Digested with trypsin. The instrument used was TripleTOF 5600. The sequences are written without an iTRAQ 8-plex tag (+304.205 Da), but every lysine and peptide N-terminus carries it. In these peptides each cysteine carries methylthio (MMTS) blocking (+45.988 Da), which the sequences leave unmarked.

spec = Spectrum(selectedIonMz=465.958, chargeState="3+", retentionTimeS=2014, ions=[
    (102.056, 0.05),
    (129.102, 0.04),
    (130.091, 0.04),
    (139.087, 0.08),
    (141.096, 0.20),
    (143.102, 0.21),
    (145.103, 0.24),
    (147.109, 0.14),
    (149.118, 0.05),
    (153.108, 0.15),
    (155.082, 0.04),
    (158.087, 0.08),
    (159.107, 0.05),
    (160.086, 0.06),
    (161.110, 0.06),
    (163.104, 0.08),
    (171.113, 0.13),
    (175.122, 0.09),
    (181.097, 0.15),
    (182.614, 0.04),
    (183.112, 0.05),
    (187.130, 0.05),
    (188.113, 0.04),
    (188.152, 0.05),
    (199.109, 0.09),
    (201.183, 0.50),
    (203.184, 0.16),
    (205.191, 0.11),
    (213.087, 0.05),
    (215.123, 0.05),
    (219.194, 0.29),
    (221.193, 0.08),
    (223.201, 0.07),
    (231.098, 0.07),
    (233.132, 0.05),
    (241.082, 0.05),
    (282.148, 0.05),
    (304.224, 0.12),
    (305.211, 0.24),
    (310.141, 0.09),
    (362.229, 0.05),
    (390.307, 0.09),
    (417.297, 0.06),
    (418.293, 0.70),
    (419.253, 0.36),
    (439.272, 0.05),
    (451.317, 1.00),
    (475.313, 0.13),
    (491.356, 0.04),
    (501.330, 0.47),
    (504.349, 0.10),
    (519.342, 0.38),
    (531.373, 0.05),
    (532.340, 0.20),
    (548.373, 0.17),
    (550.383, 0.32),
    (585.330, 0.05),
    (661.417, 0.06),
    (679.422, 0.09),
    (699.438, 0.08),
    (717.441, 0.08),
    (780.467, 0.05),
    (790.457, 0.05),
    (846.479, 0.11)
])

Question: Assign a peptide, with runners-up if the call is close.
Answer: LTPTEVK, 0.99

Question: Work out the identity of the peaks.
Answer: {"451.317": "y1+", "550.383": "y2+", "679.422": "y3+", "780.467": "y4+", "439.272": "y5++", "418.293": "b1+", "519.342": "b2+", "717.441": "b4+", "846.479": "b5+", "661.417": "y3-H2O+", "501.330": "b2-H2O+", "699.438": "b4-H2O+", "390.307": "a1+", "491.356": "a2+", "305.211": "cleaved tag"}

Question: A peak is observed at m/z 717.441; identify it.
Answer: m/z 717.441 is due to b4+, that is, the first 4 residues (LTPT), charge 1+.

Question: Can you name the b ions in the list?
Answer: b1, b2, b4 and b5.

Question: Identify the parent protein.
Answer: Proteasome subunit alpha type-2 (PSMA2, P25787), residues 221 to 227.

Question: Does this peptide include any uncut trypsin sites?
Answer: None.